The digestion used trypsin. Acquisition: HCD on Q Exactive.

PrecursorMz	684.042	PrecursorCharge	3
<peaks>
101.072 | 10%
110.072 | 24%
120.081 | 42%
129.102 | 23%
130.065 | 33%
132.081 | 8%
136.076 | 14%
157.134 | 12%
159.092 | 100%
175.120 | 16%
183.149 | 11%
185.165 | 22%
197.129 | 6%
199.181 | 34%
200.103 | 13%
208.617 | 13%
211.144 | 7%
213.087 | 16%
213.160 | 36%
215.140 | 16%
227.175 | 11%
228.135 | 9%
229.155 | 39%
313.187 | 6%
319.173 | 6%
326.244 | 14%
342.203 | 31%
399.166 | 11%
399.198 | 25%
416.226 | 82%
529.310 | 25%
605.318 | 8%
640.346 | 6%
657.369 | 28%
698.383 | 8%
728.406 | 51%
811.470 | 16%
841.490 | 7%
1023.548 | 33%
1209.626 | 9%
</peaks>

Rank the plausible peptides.
1. LLADRELPDWLAQLPGSR: 99%

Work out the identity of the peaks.
* 175.12 = y1+
* 319.17 = y3+
* 416.23 = y4+
* 208.62 = y4++
* 529.31 = y5+
* 657.37 = y6+
* 728.41 = y7+
* 841.49 = y8+
* 227.18 = b2+
* 698.38 = b6+
* 811.47 = b7+
* 1023.55 = b9+
* 1209.63 = b10+
* 605.32 = b10++
* 399.20 = y4-NH3+
* 200.10 = y4-NH3++
* 640.35 = y6-NH3+
* 199.18 = a2+
* 183.15 = int. LP-CO
* 211.14 = int. LP
* 213.09 = int. PD
* 313.19 = int. LAQ
* 399.17 = int. PDW
* 101.07 = imm(Q)
* 159.09 = imm(W)

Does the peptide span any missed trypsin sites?
The missed-cleavage count is 1, with no cut after R5.

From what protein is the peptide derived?
FAS1 domain-containing protein (A0A1I8F287), residues 469 to 486 (not unique: other genes encoding it, 4).

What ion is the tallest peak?
The signal at m/z 159.092 corresponds to imm(W), namely the immonium ion of tryptophan.

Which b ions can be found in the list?
b2, b6, b7, b9 and b10.